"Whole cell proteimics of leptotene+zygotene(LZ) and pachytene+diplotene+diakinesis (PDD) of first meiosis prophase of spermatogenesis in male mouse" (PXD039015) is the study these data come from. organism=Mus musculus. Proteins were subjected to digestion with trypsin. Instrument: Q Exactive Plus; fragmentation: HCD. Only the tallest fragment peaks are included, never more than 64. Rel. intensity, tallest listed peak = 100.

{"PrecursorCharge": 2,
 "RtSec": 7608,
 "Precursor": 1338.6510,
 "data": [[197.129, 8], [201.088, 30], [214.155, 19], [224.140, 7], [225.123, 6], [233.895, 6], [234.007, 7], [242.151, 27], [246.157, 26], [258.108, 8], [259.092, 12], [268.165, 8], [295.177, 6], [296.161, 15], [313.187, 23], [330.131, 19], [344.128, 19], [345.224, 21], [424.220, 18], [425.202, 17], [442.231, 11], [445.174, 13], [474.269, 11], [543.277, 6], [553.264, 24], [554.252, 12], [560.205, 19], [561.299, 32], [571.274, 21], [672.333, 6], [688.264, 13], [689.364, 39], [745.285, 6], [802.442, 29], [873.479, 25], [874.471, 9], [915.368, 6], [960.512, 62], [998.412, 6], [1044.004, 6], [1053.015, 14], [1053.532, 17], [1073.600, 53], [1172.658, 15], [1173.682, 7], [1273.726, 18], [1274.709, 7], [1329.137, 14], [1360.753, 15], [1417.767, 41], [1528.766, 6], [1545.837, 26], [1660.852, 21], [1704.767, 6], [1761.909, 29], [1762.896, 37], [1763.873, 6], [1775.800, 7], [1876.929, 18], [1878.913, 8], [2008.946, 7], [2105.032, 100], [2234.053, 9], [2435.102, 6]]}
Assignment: QLAEEPMDTDQGSTVLSAIQSEVAR with an M+1 precursor
Estimated confidence: probable
Molecular formula: C110H183N31O44S
Explained intensity: 85%
Residues the ladder does not order: Q1-L2, P6-M7, A24-R25
Annotation: 2105.032 -> y20 | 960.512 -> y9 | 1073.600 -> y10 | 1417.767 -> y14 | 689.364 -> y6 | 561.299 -> y5 | 201.088 -> int AE | 1761.909 -> y17 | 802.442 -> y7 | 242.151 -> b2 | 246.157 -> y2 | 1545.837 -> y15 | 873.479 -> y8 | 553.264 -> b5-H2O | 313.187 -> b3 | 345.224 -> y3 | 571.274 -> b5 | 1660.852 -> y16 | 560.205 -> int PMDTD | 214.155 -> a2 | 330.131 -> int AEE | 344.128 -> int PMD | 1876.929 -> y18 | 424.220 -> b4-H2O | 1273.726 -> y12 | 425.202 -> b4-NH3 | 1172.658 -> y11 | 296.161 -> b3-NH3 | 1360.753 -> y13 | 1053.015 -> y20++ | 1329.137 -> precursor-H2O++ | 445.174 -> int PMDT | 688.264 -> int PMDTDQ | 259.092 -> int EE | 554.252 -> b5-NH3 | 442.231 -> b4 | 474.269 -> y4 | 2234.053 -> y21 | 224.140 -> b2-H2O | 998.412 -> b9-NH3 | 1044.004 -> y20-H2O++ | 295.177 -> b3-H2O | 543.277 -> a5 | 225.123 -> b2-NH3 | 672.333 -> y6-NH3